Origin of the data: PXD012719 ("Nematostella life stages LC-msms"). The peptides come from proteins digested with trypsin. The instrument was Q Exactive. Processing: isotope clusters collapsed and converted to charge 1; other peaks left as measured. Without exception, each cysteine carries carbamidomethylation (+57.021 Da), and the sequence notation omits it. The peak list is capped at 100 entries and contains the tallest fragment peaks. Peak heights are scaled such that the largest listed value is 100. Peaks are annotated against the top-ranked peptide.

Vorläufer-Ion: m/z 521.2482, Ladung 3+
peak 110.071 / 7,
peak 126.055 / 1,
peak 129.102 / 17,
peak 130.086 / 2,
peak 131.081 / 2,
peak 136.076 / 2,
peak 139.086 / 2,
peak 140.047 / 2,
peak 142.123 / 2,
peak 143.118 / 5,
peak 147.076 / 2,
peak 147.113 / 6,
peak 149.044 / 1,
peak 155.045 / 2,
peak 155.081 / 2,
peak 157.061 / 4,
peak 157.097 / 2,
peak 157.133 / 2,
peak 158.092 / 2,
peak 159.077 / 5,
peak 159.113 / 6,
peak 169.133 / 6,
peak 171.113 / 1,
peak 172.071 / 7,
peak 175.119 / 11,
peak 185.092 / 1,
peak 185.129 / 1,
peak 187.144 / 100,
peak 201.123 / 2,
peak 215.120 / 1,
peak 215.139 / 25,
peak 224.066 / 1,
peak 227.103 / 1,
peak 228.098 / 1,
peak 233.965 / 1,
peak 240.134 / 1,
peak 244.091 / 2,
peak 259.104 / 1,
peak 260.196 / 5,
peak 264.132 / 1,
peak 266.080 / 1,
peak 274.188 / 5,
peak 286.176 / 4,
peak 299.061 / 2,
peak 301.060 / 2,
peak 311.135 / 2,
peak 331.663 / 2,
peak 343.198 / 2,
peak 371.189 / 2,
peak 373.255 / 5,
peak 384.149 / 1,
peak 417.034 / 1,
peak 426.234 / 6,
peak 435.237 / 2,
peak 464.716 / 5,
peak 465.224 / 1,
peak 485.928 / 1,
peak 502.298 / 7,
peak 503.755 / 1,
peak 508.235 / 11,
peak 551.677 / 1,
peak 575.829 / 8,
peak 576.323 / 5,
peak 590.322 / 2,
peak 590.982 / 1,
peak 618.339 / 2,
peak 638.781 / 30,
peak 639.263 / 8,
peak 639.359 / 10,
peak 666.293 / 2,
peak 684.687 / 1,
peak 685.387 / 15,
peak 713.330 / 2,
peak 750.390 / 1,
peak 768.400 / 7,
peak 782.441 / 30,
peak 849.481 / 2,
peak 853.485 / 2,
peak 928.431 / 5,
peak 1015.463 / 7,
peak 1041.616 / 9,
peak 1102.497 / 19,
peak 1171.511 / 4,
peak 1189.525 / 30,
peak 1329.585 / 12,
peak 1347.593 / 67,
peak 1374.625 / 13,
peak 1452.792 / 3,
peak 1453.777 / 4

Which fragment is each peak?
* 110.07 = immonium H
* 131.08 = int(AS-CO)
* 157.13 = int(LA-CO)
* 158.09 = y1-NH3
* 159.08 = int(AS)
* 175.12 = y1
* 185.13 = int(LA)
* 187.14 = a2
* 215.14 = b2
* 274.19 = y2
* 286.18 = b3
* 373.26 = y3
* 464.72 = y7++
* 502.30 = y4
* 508.24 = y8++
* 638.78 = y11++
* 639.36 = y5
* 750.39 = y6-H2O
* 768.40 = y6
* 928.43 = y7
* 1015.46 = y8
* 1102.50 = y9
* 1171.51 = y10-H2O
* 1189.53 = y10
* 1329.59 = y12-H2O
* 1347.59 = y12

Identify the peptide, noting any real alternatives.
{"TLASSSSCEHEVVR": "high"}

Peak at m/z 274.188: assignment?
The peak at m/z 274.188 comes from y2, that is, the last 2 residues (VR), charge 1+.

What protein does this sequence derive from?
Glutamine amidotransferase domain-containing protein (NEMVEDRAFT_v1g98072, A7RYV2), residues 141 to 154.